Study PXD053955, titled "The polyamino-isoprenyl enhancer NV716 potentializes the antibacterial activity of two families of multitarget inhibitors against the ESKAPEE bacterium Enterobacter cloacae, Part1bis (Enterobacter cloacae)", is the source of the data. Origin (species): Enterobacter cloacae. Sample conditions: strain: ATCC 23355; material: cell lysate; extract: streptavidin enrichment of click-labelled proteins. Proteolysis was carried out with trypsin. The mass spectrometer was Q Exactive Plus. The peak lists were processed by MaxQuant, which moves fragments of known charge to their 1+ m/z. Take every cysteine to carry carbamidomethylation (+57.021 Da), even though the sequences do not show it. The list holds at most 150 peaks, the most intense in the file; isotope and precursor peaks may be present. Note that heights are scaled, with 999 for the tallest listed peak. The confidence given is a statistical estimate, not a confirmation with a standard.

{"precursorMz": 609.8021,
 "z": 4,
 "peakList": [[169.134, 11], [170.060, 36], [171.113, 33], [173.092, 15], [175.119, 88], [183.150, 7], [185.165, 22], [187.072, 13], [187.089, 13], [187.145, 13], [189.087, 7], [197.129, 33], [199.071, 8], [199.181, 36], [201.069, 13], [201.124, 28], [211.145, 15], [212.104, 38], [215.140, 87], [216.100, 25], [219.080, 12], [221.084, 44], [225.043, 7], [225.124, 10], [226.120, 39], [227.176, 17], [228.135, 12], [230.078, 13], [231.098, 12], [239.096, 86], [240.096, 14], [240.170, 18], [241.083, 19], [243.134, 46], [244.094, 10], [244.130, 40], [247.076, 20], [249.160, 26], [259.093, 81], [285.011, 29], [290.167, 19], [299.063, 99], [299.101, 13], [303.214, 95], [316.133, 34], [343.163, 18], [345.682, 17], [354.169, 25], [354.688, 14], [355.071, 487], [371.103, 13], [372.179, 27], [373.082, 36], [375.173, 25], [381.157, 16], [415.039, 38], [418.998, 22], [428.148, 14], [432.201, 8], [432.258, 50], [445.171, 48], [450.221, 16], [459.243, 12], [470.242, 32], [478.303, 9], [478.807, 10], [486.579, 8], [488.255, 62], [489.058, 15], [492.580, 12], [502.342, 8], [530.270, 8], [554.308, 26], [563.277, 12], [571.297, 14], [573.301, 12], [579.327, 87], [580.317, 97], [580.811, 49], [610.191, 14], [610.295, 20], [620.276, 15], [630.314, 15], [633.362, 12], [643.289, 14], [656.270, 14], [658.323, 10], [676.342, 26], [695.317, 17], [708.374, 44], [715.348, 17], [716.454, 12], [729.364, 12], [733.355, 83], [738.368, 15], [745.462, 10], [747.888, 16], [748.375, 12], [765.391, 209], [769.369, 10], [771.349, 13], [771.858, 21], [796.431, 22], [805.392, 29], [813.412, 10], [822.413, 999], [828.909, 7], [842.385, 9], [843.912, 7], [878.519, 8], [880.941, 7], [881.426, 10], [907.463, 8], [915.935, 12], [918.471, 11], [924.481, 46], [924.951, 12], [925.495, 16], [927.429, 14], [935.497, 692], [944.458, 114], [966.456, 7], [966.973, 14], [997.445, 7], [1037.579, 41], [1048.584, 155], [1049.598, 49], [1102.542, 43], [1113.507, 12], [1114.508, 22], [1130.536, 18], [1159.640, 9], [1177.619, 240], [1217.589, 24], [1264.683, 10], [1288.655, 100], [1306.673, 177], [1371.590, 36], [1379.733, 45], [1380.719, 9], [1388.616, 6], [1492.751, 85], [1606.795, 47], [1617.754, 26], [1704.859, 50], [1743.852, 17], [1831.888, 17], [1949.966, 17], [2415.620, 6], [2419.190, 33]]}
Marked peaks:
y1 175.119
y2 303.214
y3 432.258
y4 579.327
y4²⁺ 290.167
y5 708.374
y5²⁺ 354.688
y6 765.391
y7 822.413
y8 935.497
y9 1048.584
y10 1177.619
y11 1306.673
y12 1492.751
y13 1606.795
y15²⁺ 880.941
b2 247.076
b3 375.173
b4 488.255
b6 676.342
b7 733.355
b9 944.458
b10 1130.536
b12 1388.616
y5-H2O²⁺ 345.682
y7-NH3 805.392
y8-NH3 918.471
y8-H2O²⁺ 459.243
y10-H2O²⁺ 580.317
y11-H2O 1288.655
y12-NH3²⁺ 738.368
y14-NH3²⁺ 843.912
y15-NH3 1743.852
y16-NH3²⁺ 915.935
y17-NH3²⁺ 966.456
b4-H2O 470.242
b5-H2O 571.297
b6-H2O 658.323
b7-H2O 715.348
b9-NH3 927.429
b10-NH3 1113.507
b12-NH3 1371.590
a2 219.080
a10 1102.542
internal LG 171.113
internal GE 187.072
internal IT-CO 187.145
internal TS 189.087
internal IT-H2O 197.129
internal IL-CO 199.181
internal PN 212.104
internal IT 215.140
internal EI-H2O 225.124
internal IL 227.176
internal LGG 228.135
internal EE-CO 231.098
internal EE-H2O 241.083
internal EI 243.134
internal GGE 244.094
internal DK 244.130
internal EE 259.093
internal WE 316.133
internal TSGP 343.163
internal EEI-H2O 354.169
internal EEI 372.179
internal WEE 445.171
internal PNWEE 656.270
Candidates, best first:
- MDKITSGPNWEEILGGEFEKR [0.99]
Molecular formula: C107H166N28O35S
Calculated monoisotopic mass: 2435.1791 Da
Precursor mass error: +0.1 ppm
Bond coverage: 18 of 20
Taxon: Enterobacter cloacae
Observed mass: 2435.179 Da
Order not fixed by the main ion series: M1-D2, T5-S6